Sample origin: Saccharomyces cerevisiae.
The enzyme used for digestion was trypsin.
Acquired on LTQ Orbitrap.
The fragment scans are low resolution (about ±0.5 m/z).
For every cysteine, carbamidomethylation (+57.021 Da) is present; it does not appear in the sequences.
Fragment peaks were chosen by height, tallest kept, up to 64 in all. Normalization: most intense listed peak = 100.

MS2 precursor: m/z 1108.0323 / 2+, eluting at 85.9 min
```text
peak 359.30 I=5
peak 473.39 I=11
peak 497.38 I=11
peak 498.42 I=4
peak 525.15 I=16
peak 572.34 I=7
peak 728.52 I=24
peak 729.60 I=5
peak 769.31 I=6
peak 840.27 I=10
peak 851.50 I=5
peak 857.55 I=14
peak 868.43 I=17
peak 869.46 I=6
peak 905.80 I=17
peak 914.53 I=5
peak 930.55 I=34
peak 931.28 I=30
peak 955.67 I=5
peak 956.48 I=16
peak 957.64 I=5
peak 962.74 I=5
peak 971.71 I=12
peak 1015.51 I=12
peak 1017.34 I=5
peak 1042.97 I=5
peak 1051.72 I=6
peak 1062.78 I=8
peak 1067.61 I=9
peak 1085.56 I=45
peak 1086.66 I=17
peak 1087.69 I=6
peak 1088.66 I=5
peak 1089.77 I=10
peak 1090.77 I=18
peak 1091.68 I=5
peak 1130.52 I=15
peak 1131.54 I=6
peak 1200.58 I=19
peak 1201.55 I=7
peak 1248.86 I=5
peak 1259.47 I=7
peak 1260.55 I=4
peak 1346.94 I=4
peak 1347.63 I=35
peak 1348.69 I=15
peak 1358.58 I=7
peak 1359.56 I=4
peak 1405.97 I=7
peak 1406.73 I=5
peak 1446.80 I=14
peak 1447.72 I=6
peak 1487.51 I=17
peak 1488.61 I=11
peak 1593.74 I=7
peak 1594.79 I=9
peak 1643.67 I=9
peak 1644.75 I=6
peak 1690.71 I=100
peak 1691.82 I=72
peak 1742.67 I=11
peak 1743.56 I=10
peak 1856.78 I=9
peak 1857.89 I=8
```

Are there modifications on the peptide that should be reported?
No modifications to list.

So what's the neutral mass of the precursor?
Take the m/z, subtract 1.00728, multiply what remains by 2, and you get 2214.050 Da.

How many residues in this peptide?
It has 19 residues.

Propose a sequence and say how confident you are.
ICNHPFVFDEVEGVVNPSR (confidence 99%)

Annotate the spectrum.
- 359.30: y3
- 473.39: y4
- 572.34: y5
- 728.52: y7
- 857.55: y8
- 956.48: y9
- 1085.56: y10
- 1200.58: y11
- 1347.63: y12
- 1446.80: y13
- 1593.74: y14
- 1690.71: y15
- 914.53: y16++
- 971.71: y17++
- 1051.72: y18++
- 525.15: b4
- 769.31: b6
- 868.43: b7
- 1015.51: b8
- 1130.52: b9
- 1259.47: b10
- 1358.58: b11
- 1487.51: b12
- 1643.67: b14
- 1742.67: b15
- 1856.78: b16
- 1067.61: y10-H2O
- 851.50: b7-NH3
- 497.38: a4
- 840.27: a7 or y8-NH3
- 729.60: y7 M+1
- 869.46: b7 M+1
- 957.64: y9 M+1
- 1086.66: y10 M+1
- 1131.54: b9 M+1
- 1201.55: y11 M+1
- 1260.55: b10 M+1
- 1348.69: y12 M+1
- 1359.56: b11 M+1
- 1447.72: y13 M+1
- 1488.61: b12 M+1
- 1644.75: b14 M+1
- 1691.82: y15 M+1
- 1743.56: b15 M+1
- 1857.89: b16 M+1

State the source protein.
Nuclear protein STH1/NPS1 (STH1, P32597), residues 762 to 780.

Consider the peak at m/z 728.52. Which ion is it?
Identity of m/z 728.52: y7 - the last 7 residues (GVVNPSR), charge 1+.

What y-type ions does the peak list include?
y3, y4, y5, y7, y8, y9, y10, y11, y12, y13, y14, y15, y16, y17 and y18.

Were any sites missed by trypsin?
There are none.